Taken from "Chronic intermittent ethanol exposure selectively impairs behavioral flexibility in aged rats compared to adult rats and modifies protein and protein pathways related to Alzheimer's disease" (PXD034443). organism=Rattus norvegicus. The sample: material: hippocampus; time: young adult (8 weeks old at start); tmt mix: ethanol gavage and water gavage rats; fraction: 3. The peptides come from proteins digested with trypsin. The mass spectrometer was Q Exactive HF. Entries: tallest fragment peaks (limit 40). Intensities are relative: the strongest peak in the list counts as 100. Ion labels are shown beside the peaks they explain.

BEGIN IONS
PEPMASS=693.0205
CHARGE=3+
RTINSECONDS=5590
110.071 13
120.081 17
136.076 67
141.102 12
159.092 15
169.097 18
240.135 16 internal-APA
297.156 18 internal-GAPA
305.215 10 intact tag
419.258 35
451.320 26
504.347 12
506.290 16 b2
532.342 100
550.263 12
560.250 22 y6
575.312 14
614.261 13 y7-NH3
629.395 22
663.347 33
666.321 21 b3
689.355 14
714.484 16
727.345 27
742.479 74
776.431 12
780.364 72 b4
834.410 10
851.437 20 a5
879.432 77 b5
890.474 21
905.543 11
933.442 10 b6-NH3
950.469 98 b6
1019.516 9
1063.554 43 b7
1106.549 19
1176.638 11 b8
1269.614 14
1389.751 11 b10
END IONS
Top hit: [TMTpro]-SNC[Carbamidomethyl]NVAIINVGAPAAGMN
Probability correct: 0.98
Runners-up: none
Modifications: a TMTpro tag on the N-terminus and carbamidomethylation on C3
Monoisotopic mass: 2076.0417 Da
Error: -1.0 ppm
Matched intensity: 43%
Bonds covered: 9 of 17
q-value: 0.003
From protein: ATP-dependent 6-phosphofructokinase, platelet type (Pfkp, P47860)
Peptide ends: one end was not made by the enzyme